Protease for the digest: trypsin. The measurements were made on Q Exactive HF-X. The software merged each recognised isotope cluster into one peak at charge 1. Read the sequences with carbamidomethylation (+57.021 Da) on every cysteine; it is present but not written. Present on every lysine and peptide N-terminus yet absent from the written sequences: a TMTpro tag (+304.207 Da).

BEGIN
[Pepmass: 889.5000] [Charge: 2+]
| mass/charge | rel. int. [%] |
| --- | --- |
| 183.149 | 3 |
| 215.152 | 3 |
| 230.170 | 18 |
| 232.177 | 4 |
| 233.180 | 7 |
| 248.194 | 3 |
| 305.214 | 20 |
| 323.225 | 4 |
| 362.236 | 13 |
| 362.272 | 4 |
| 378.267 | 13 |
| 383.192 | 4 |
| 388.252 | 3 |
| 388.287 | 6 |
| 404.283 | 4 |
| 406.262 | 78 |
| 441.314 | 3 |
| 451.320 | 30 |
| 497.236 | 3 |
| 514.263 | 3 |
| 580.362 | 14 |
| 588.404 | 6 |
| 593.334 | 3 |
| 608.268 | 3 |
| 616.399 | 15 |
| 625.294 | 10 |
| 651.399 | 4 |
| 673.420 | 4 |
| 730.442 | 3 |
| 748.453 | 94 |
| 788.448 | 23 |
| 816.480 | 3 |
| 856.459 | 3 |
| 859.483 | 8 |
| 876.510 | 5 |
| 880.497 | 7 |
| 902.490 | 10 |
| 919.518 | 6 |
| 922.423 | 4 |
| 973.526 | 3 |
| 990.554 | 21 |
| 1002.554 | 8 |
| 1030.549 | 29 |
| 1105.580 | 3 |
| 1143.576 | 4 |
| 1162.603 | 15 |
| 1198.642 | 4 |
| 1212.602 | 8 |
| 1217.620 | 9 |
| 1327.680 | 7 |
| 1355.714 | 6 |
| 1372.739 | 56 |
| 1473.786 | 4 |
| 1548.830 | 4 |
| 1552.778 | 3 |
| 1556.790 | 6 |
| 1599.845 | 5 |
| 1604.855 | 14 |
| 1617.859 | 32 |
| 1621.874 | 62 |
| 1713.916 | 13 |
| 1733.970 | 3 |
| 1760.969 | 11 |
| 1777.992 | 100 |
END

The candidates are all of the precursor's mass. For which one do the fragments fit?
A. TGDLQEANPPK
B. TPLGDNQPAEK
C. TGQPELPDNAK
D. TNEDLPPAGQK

The answer is B.

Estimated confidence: 99%
Annotated peaks: y1 = 451.32, y2 = 580.36, y3 = 651.40, y4 = 748.45, y5 = 876.51, y6 = 990.55, y7 = 1105.58, y8 = 1162.60, y10 = 1372.74, b1 = 406.26, b3 = 616.40, b4 = 673.42, b5 = 788.45, b6 = 902.49, b7 = 1030.55, b9 = 1198.64, b10 = 1327.68, y4-H2O = 730.44, y5-NH3 = 859.48, y6-NH3 = 973.53, y10-NH3 = 1355.71, a1 = 378.27, a3 = 588.40, a7 = 1002.55, p-H2O++ = 880.50, p = 1777.99, PLGD internal = 383.19, PLGDN internal = 497.24, PLGDNQ internal = 625.29, cleaved tag = 305.21